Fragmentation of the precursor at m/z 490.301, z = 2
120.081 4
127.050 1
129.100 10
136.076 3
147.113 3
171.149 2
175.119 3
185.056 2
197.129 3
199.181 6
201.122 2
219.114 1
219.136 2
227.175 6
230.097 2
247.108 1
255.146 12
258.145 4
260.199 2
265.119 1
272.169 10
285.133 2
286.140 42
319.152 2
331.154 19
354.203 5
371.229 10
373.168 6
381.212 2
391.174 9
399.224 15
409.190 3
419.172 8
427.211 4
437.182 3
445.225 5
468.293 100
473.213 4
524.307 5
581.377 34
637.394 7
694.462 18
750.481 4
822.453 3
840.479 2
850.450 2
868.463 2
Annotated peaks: y1 +R (175.119), y2 +P (272.169), y4 +PV (468.293), y5 +I (581.377), y6 +L (694.462), b3 +GDL (286.140), b4 +L (399.224), y2-NH3 (255.146), b4-H2O (381.212), a3 (258.145), a4 (371.229), int. PV (197.129), int. LL-CO (199.181), int. LL (227.175)
Peptide call: GDLLIPVPR
Confidence: 99%
PTMs: none | Chemical formula: C45H78N12O12 | Monoisotopic mass: 978.5862 Da | Observed mass: 978.587 Da | Stretches of unproven order: G1-L3, P6-V7

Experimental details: The peptides come from proteins digested with trypsin.